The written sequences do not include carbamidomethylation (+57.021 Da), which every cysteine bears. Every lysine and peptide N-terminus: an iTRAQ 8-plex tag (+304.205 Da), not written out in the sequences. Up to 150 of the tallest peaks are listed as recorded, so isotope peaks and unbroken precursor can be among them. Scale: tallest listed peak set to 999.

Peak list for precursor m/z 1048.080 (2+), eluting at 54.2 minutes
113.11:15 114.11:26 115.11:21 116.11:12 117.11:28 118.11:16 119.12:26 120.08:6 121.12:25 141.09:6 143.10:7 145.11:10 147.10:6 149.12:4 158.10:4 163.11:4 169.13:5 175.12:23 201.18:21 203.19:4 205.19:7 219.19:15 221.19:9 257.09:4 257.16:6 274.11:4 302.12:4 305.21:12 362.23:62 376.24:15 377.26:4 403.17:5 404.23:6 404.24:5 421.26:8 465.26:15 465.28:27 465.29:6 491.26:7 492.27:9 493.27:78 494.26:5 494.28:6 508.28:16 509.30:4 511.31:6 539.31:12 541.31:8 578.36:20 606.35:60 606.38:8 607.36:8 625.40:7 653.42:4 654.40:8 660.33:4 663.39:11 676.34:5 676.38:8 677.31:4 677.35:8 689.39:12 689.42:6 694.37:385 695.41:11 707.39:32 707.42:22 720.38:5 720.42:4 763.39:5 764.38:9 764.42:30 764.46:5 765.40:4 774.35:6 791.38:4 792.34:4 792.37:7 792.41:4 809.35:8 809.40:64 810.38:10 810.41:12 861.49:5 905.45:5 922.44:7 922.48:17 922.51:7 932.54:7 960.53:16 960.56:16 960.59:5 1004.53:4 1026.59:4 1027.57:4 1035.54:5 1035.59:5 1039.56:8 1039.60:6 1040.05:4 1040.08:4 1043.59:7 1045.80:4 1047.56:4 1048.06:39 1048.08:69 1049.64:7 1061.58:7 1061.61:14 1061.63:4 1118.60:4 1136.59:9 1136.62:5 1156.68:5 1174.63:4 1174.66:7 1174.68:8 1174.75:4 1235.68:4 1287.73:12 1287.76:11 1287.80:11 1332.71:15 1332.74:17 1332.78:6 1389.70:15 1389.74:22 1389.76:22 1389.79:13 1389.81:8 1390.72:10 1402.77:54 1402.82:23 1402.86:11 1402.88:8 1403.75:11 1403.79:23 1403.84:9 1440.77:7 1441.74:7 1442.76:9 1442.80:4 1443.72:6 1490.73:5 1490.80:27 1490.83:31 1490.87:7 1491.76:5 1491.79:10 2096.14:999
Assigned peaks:
y1 +R: 175.12
y3 +FV: 421.26
y4 +S: 508.28
y5 +W: 694.37
b1 +G: 362.23
b2 +M: 493.27
b3 +L: 606.35
b4 +T: 707.39
b5 +G: 764.42
b6 +P: 861.49
b7 +V: 960.56
b8 +T: 1061.61
b9 +I: 1174.68
b10 +L: 1287.76
y2-17: 257.16
y3-17: 404.23
y4-17: 491.26
y5-18: 676.34
y5-17: 677.35
y6-17: 791.38
y9-17: 1118.60
b4-18: 689.39
b8-18: 1043.59
b9-18: 1156.68
a2: 465.28
a3: 578.36
precursor-17^2: 1039.56
precursor^2: 1048.08
tag reporter: 113.11
tag reporter: 114.11
tag reporter: 115.11
tag reporter: 116.11
tag reporter: 117.11
tag reporter: 118.11
tag reporter: 119.12
tag reporter: 121.12
b3+i: 607.36
Best match: GMLTGPVTILNWSFVR (confidence 0.99)
Modified residues: only the fixed ones
Elemental formula: C90[13C]7H155N24[15N]O24S
Matched intensity: 35%
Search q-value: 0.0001
Measured neutral mass: 2094.145 Da
Order taken from the database: F14-V15

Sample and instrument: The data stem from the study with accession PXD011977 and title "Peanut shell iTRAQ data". Material from Arachis hypogaea was analysed. Experimental condition: run type: fraction series; material: shell; extract: high-pH reversed-phase peptide fraction; itraq channels: mixed treatment conditions. enzyme=trypsin. Note that the instrument was TripleTOF 5600.